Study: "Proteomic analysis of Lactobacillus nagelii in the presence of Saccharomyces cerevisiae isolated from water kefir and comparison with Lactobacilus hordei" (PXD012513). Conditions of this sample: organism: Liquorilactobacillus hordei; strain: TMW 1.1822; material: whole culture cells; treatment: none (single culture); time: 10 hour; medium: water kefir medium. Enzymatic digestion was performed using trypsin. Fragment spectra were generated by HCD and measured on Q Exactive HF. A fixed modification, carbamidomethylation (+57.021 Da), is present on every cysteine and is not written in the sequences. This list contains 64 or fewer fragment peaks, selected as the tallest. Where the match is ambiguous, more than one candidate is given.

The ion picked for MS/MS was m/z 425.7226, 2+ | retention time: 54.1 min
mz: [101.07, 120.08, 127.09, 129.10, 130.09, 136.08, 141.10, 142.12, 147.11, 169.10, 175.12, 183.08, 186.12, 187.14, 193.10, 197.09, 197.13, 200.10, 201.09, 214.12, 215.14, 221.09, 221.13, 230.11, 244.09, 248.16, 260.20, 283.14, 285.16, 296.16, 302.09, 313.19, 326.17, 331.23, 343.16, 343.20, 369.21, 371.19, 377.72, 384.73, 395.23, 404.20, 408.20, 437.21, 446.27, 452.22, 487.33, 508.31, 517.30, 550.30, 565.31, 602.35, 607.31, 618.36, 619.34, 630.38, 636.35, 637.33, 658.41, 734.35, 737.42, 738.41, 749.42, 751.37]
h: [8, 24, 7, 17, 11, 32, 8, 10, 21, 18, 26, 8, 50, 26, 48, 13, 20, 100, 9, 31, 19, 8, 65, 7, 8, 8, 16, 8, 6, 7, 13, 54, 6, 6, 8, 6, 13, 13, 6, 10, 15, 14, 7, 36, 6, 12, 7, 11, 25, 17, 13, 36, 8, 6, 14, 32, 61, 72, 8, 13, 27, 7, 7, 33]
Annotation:
- 175.12: y1+ +R
- 437.21: y3+ +FD
- 550.30: y4+ +L
- 637.33: y5+ +S
- 751.37: y6+ +N
- 214.12: b2+ +VN
- 734.35: y6-NH3+
- 197.09: b2-NH3+
- 283.14: b3-H2O+
- 186.12: a2+
- 120.08: imm(F)
Best match: VNSLFDR - 99%
Monoisotopic mass: 849.4345 Da | Error: -4.5 ppm | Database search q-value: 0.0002 | Source protein: Demethylmenaquinone methyltransferase (menG, A0A3Q8CEE4) | Taxon: Liquorilactobacillus hordei | Precursor neutral mass: 849.431 Da
Likely also present: LTQIFTK, 2+, precursor 425.75. Ions: y1+ 147.11, b2+ 215.14, y2+ 248.16, b3+ 343.20, y3+ 395.23, y4+ 508.31, y6+ 737.42